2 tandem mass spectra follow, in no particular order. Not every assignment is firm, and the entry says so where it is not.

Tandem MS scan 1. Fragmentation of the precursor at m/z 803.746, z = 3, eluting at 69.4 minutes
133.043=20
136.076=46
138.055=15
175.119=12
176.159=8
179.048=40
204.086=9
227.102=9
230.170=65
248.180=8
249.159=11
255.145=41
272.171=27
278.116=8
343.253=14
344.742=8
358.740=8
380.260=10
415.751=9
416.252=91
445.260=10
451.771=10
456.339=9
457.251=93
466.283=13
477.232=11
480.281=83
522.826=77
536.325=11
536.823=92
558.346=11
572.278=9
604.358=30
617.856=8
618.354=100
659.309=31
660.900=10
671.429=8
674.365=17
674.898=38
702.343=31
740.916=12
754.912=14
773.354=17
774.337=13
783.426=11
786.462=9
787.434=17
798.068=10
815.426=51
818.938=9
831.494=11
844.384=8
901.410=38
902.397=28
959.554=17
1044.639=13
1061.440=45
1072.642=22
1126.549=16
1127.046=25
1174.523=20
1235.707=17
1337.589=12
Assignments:
ion	m/z
y1 +R	175.119
y2 +P	272.171
y4 +GQ	457.251
y5 +D	572.278
y6 +S	659.309
y7 +N	773.354
y8 +A	844.384
y9 +G	901.410
y10 +C[Carbamidomethyl]	1061.440
y11 +L	1174.523
y12 +Y	1337.589
b2(2+) +[TMT6plex]-K[TMT6plex]E	358.740
b3 +D	831.494
b3(2+)	416.252
b4(2+) +A	451.771
b5 +G	959.554
b5(2+)	480.281
b6 +L	1072.642
b6(2+)	536.823
b7 +Y	1235.707
b7(2+)	618.354
b8(2+) +L	674.898
b9(2+) +C[Carbamidomethyl]	754.912
b10(2+) +G	783.426
b11(2+) +A	818.938
y2-17	255.145
a6	1044.639
p-17(3+)	798.068
imm. C(cam)	133.043
imm. Y	136.076
tag ion	230.170
Proposed peptide: [TMT6plex]-K[TMT6plex]EDAGLYLC[Carbamidomethyl]GANSDGQPR
Match confidence: 0.75

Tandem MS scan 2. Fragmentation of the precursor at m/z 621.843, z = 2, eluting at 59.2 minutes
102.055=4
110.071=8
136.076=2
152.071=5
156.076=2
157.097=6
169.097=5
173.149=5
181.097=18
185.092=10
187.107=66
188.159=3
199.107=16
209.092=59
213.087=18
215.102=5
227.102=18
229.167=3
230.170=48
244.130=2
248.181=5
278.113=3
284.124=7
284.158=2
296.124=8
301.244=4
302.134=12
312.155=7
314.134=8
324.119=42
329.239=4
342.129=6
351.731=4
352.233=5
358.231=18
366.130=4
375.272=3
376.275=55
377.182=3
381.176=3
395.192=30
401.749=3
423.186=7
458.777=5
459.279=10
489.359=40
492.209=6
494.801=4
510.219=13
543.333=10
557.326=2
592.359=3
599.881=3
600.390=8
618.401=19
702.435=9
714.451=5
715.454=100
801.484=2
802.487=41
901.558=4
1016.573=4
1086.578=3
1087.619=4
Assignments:
ion	m/z
y1 +K[TMT6plex]	376.275
y2 +I	489.359
y3 +E	618.401
y4 +P	715.454
y4(2+)	358.231
y5 +S	802.487
y5(2+)	401.749
y6 +V	901.558
y7 +D	1016.573
y8(2+) +P	557.326
b2 +EP	227.102
b3 +D	342.129
y3-18	600.390
b2-18	209.092
b3-18	324.119
b4-18	423.186
b5-18	510.219
a1	102.055
a2	199.107
a3	314.134
int(SP-28)	157.097
int(VS-18)	169.097
int(SP)	185.092
int(VS)	187.107
int(PD)	213.087
int(DV)	215.102
int(DVS-18)	284.124
int(VSP)	284.158
int(DVS)	302.134
int(PDV)	312.155
tag ion	230.170
Proposed peptide: EPDVSPEIK[TMT6plex]
Match confidence: 0.50
Also possible: EPDVSPELK[TMT6plex] (0.50)
These differ only by I and L, which have the same mass.

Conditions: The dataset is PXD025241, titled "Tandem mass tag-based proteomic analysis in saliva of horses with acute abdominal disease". Species sampled: Equus caballus. Sample conditions: material: saliva; mixed conditions: acute abdominal disease and healthy horses with pooled internal standard. The proteins underwent trypsin digestion. Measured on Q Exactive Plus.